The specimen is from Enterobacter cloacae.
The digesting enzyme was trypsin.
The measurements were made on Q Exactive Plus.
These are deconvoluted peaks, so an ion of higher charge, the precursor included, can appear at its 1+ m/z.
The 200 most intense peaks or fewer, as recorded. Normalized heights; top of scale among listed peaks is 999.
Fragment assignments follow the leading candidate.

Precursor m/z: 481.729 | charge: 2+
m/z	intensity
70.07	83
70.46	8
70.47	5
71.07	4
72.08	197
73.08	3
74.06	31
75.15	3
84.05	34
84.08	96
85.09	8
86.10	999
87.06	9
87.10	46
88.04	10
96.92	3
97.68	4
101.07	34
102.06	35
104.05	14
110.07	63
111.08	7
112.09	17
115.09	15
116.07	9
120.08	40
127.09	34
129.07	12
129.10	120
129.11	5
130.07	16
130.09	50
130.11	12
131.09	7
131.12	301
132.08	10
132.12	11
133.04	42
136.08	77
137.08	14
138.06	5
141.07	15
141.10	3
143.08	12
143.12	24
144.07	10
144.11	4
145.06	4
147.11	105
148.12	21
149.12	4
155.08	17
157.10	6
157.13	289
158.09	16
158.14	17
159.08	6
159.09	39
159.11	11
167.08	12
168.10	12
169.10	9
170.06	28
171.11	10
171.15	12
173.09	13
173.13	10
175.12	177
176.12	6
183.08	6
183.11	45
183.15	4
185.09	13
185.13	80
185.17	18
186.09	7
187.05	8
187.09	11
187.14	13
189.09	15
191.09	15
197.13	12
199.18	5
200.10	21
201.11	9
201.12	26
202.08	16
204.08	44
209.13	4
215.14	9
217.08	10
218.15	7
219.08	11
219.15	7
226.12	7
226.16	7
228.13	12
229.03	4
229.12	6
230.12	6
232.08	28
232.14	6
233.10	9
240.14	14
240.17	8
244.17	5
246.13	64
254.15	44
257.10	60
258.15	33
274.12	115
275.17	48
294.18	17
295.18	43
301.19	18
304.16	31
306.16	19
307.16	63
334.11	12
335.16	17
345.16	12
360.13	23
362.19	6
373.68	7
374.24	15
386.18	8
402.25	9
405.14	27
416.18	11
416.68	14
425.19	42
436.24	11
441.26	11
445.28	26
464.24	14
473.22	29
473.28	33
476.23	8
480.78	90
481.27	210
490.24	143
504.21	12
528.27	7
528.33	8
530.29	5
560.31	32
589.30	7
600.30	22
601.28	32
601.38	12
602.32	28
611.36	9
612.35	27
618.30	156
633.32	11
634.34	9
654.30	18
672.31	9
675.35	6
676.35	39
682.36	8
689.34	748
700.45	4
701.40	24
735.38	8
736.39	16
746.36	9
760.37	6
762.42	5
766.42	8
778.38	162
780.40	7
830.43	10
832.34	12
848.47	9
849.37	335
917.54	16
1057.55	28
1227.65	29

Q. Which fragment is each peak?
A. {"175.12": "y1 +R", "304.16": "y2 +E", "490.24": "y3 +W", "618.30": "y4 +Q", "689.34": "y5 +A", "849.37": "y6 +C[Carbamidomethyl]", "425.19": "y6^2", "274.12": "b2 +LC[Carbamidomethyl]", "345.16": "b3 +A", "473.22": "b4 +Q", "158.09": "y1-NH3", "601.28": "y4-NH3", "672.31": "y5-NH3", "832.34": "y6-NH3", "416.18": "y6-H2O^2", "416.68": "y6-NH3^2", "246.13": "a2", "200.10": "int AQ", "204.08": "int C[Carbamidomethyl]A-CO", "232.08": "int C[Carbamidomethyl]A", "360.13": "int C[Carbamidomethyl]AQ", "386.18": "int AQW", "84.05": "immonium E-H2O", "86.10": "immonium L/I", "101.07": "immonium Q", "102.06": "immonium E", "112.09": "immonium R-NH3", "129.11": "immonium R", "133.04": "immonium C(cam)", "159.09": "immonium W", "87.10": "immonium L/I iso1", "176.12": "y1 iso1"}

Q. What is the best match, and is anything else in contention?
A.
1) LC[Carbamidomethyl]AQWER (almost certain, 99%)

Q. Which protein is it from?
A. TIGR01777 family protein (EGK68_01935, A0A427KST4), residues 140 to 146 (not unique: other genes encoding it, 8).